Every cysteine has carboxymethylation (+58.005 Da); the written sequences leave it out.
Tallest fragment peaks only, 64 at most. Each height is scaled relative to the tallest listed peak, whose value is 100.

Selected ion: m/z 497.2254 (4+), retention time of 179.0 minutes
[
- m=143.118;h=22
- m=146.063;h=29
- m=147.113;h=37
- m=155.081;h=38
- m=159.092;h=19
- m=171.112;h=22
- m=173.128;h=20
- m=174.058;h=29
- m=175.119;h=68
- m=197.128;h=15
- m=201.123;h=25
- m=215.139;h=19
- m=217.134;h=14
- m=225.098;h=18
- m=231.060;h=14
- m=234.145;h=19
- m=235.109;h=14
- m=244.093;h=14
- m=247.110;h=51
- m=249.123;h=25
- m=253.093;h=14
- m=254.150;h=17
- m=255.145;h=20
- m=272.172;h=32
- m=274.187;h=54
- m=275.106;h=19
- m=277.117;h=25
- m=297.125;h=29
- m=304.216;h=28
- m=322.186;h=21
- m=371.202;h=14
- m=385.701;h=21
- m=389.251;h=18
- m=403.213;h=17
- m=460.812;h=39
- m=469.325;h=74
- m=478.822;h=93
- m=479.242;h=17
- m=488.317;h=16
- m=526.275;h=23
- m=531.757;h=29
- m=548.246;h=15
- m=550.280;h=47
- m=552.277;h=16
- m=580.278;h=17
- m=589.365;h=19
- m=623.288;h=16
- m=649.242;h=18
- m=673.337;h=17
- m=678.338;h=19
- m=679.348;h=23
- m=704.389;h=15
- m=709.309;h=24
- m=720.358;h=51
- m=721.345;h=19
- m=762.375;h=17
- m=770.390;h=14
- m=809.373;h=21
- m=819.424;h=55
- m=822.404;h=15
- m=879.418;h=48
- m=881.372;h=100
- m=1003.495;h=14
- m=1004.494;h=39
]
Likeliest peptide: FEEDQFQPGVWHDHSK
Confidence: 90%
Modified residues: none; Molecular formula: C90H120N24O28; Calculated monoisotopic mass: 1984.8704 Da; Precursor mass error: +1.1 ppm; Intensity explained: 13%; Backbone bonds with an ion: 8 of 15; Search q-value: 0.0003; Organism: Callithrix jacchus
Identified fragments:
mz,ion
147.113,y1
159.092,immonium W
234.145,y2
235.109,y4-NH3++
249.123,a2
277.117,b2
371.202,y3
531.757,y9++
623.288,y5
649.242,b5
809.373,y6

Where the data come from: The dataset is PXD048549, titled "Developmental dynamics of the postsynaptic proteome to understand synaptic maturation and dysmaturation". The study's record names Callithrix jacchus and Mus musculus. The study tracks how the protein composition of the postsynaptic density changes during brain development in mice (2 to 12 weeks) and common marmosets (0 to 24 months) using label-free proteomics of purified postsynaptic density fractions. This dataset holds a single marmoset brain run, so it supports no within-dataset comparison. Proteins were cut into peptides with trypsin. Instrument and fragmentation method: Q Exactive HF-X, HCD.